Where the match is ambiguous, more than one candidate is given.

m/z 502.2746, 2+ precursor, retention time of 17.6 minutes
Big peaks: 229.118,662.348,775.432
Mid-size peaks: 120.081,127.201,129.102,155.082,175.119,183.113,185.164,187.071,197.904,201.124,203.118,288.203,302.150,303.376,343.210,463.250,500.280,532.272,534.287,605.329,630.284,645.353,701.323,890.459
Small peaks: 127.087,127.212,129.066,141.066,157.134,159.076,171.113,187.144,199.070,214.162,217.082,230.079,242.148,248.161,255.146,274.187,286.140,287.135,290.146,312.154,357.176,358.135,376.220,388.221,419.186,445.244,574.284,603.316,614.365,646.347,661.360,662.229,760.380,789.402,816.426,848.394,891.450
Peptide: LDLGAASQTK (99%)
Mass error: +0.1 ppm; Backbone bonds with an ion: 8 of 9; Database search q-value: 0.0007; Protein's organism: Stylophora pistillata; Observed mass: 1002.535 Da; Order not fixed by the main ion series: T9-K10
Ion assignments: y(2) 248.161 | y(3) 376.220 | y(4) 463.250 | y(5) 534.287 | y(6) 605.329 | y(7) 662.348 | y(8) 775.432 | y(8)++ 388.221 | y(9) 890.459 | b(2) 229.118 | y(1)-H2O 129.102 | y(4)-H2O 445.244 | a(2) 201.124 | int AS-H2O 141.066 | int AS 159.076 | int LG 171.113 | int LGA 242.148 | int DLG 286.140 | int ASQ 287.135 | int DLGA 357.176
Likely co-fragmented peptide: AGNDLLEDR/2 at m/z 501.75, with b(2) 129.066 | y(1) 175.119 | y(2) 290.146 | b(4) 358.135 | y(3) 419.186 | y(4) 532.272 | y(6) 760.380

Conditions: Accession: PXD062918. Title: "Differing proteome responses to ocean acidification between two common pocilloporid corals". The sample under study is from Stylophora pistillata. The study asks how two pocilloporid corals, Stylophora pistillata and Pocillopora damicornis, adjust their proteomes to ocean acidification. Colonies were kept for about two months in seawater at control (~480 ppm), moderate (~940 ppm) or high (~2800 ppm) pCO2, and whole-body tissue was analysed by label-free quantitative proteomics with three or more replicates per species and treatment. Tissue lysed in 5% SDS buffer with grinding and sonication, reduced (DTT), alkylated (IAA), ethanol-precipitated, digested with trypsin, C18 SPE desalted; label-free LC-MS/MS on Q Exactive HF (P. damicornis) and Orbitrap Fusion Lumos. The sample: material: whole body tissue; treatment: seawater pCO2 ~480 ppm (control); time: 62 days; medium: seawater at 28 C; method: Q Exactive HF, label-free. Protease used: trypsin. For these spectra the fragmentation method was HCD.